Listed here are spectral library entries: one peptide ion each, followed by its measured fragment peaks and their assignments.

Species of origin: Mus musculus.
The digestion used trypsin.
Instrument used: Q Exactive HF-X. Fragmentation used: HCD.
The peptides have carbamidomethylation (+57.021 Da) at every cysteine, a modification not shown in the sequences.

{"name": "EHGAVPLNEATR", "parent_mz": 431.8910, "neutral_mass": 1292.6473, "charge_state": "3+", "data": [
  {"mz": 102.055, "intensity": 10, "annotation": "a1"},
  {"mz": 104.053, "intensity": 12},
  {"mz": 110.072, "intensity": 28, "annotation": "imm. H"},
  {"mz": 120.081, "intensity": 24},
  {"mz": 129.102, "intensity": 100},
  {"mz": 136.063, "intensity": 11},
  {"mz": 136.076, "intensity": 41},
  {"mz": 147.113, "intensity": 26},
  {"mz": 169.134, "intensity": 21},
  {"mz": 173.128, "intensity": 10},
  {"mz": 175.119, "intensity": 30, "annotation": "y1"},
  {"mz": 181.098, "intensity": 11},
  {"mz": 197.129, "intensity": 11},
  {"mz": 201.123, "intensity": 27},
  {"mz": 216.806, "intensity": 18},
  {"mz": 216.837, "intensity": 20},
  {"mz": 226.155, "intensity": 11},
  {"mz": 235.108, "intensity": 12},
  {"mz": 244.166, "intensity": 83},
  {"mz": 296.149, "intensity": 13, "annotation": "b6++"},
  {"mz": 303.910, "intensity": 13},
  {"mz": 303.953, "intensity": 12},
  {"mz": 332.161, "intensity": 10},
  {"mz": 347.206, "intensity": 20, "annotation": "y3"},
  {"mz": 366.673, "intensity": 17},
  {"mz": 395.168, "intensity": 14, "annotation": "b4"},
  {"mz": 430.270, "intensity": 29},
  {"mz": 442.277, "intensity": 11},
  {"mz": 443.280, "intensity": 13},
  {"mz": 476.244, "intensity": 24, "annotation": "y4"},
  {"mz": 494.236, "intensity": 60, "annotation": "b5"},
  {"mz": 559.781, "intensity": 11},
  {"mz": 570.249, "intensity": 13},
  {"mz": 573.268, "intensity": 18, "annotation": "b6-H2O"},
  {"mz": 590.293, "intensity": 49, "annotation": "y5"},
  {"mz": 591.287, "intensity": 14, "annotation": "b6"},
  {"mz": 611.321, "intensity": 15},
  {"mz": 661.310, "intensity": 14},
  {"mz": 689.297, "intensity": 30},
  {"mz": 732.340, "intensity": 14}
]}
Confidence: 0.99